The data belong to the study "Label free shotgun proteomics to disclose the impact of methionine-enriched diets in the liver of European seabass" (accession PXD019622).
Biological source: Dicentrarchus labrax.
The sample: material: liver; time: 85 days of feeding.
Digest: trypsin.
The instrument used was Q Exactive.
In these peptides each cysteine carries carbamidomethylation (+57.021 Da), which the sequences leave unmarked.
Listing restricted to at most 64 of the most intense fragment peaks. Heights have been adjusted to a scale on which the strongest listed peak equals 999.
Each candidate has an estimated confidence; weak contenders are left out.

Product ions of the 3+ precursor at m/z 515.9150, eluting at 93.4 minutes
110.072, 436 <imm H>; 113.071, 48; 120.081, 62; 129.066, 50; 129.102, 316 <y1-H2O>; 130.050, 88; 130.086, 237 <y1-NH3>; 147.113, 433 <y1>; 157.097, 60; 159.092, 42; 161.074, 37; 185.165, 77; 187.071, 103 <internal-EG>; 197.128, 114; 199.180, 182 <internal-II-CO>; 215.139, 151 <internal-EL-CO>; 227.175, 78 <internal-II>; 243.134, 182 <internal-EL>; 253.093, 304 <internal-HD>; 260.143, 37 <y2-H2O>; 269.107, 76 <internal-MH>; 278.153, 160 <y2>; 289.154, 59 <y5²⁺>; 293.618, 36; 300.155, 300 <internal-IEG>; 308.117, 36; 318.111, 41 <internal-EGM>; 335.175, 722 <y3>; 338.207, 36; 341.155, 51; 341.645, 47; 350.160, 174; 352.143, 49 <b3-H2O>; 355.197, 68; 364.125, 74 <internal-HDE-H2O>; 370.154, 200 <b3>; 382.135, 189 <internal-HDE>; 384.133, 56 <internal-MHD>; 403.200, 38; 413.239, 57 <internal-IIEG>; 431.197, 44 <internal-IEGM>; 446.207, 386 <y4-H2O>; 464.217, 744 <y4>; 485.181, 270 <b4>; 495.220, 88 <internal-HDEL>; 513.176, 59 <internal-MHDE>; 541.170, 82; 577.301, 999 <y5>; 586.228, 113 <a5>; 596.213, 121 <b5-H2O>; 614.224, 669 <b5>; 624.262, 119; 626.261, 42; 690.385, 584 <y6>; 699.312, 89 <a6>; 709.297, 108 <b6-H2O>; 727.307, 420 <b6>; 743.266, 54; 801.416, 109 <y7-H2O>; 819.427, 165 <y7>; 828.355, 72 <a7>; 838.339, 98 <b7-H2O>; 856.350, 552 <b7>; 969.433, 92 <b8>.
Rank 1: TMHDELEIIEGMK
P(correct): 99%
Modifications: none
Molecular formula: C65H108N16O23S2
Calculated monoisotopic mass: 1544.7215 Da
Intensity explained: 88%
Bonds covered: 10 of 12
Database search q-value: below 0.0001
From protein: 60 kDa heat shock protein, mitochondrial (hspd1, A0A8P4KN40)
Location: 206-218
Measured neutral mass: 1544.723 Da